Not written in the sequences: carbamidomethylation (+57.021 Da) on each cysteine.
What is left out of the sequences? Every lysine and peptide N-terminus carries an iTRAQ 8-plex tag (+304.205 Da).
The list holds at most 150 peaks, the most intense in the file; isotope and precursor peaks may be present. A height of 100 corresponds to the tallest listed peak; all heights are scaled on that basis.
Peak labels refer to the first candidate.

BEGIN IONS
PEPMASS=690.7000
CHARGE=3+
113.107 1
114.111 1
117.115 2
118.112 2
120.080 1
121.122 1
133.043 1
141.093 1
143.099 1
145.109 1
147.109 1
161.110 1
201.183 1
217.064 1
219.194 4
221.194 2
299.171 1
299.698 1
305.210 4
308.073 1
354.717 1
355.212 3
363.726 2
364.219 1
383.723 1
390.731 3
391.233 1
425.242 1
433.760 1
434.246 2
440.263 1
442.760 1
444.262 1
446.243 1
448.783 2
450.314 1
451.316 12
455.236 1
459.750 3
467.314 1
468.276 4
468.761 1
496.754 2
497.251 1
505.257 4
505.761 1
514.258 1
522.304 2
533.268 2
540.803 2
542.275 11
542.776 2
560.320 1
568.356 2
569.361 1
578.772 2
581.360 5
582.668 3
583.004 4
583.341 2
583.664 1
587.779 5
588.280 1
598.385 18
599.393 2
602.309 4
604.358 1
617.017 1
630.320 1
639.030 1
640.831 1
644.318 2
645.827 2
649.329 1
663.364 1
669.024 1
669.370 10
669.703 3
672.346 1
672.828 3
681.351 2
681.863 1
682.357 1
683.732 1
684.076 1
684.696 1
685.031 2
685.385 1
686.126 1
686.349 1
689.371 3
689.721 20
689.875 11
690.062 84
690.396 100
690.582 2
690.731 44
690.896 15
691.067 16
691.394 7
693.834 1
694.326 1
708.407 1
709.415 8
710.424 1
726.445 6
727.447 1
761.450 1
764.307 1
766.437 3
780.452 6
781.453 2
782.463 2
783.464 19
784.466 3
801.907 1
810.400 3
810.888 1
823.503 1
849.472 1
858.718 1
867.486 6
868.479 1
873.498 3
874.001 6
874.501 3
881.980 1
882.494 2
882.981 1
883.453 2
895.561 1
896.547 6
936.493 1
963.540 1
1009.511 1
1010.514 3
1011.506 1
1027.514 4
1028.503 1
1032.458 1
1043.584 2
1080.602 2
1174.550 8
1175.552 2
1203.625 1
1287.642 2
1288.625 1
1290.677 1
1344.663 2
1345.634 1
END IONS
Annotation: {"113.107": "reporter ion", "114.111": "reporter ion", "117.115": "reporter ion", "118.112": "reporter ion", "121.122": "reporter ion", "133.043": "immonium C(cam)", "299.171": "LGQ internal", "299.698": "y2^2", "305.210": "tag ion", "308.073": "CM(ox) internal", "355.212": "y3-NH3^2", "363.726": "y3^2", "383.723": "y4-NH3^2", "440.263": "y5-NH3^2", "448.783": "y5^2", "451.316": "y1", "468.276": "b1", "497.251": "y10^3", "522.304": "y6^2", "581.360": "b2", "598.385": "y2", "599.393": "y2 13C", "602.309": "y7^2", "645.827": "y8^2", "669.370": "prec-CH4SO^3", "669.703": "prec-CH4SO^3 13C", "672.346": "y9-H2O^2", "672.828": "y9-NH3^2", "681.351": "y9^2", "684.696": "prec-H2O^3", "685.031": "prec-H2O^3 13C", "709.415": "b3", "710.424": "b3 13C", "726.445": "y3", "727.447": "y3 13C", "766.437": "y4-NH3", "780.452": "b4", "781.453": "b4 13C", "783.464": "y4", "784.466": "y4 13C", "801.907": "y11^2", "849.472": "b5-H2O", "867.486": "b5", "896.547": "y5", "1009.511": "b6-H2O", "1027.514": "b6", "1043.584": "y6", "1174.550": "b7", "1175.552": "b7 13C", "1203.625": "y7", "1287.642": "b8", "1344.663": "b9"}
Assignment: YIQASCM(ox)LGQFK 99%
Elemental formula: C78[13C]14H148N22[15N]2O25S2
Monoisotopic mass: 2069.0899 Da
Precursor mass error: -5.7 ppm
Share of listed intensity explained: 29%
Taxon: Phaeodactylum tricornutum
Measured neutral mass: 2069.078 Da
Residues the ladder does not order: none

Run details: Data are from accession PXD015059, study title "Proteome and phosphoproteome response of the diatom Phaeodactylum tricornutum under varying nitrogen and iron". The analysed material came from Phaeodactylum tricornutum. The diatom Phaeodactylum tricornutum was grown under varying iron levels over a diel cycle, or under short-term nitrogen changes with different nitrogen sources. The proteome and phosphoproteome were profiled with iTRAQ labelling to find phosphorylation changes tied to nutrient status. Conditions of this sample: material: cells. Proteins were cut into peptides with trypsin. Note that the instrument was LTQ Orbitrap Velos.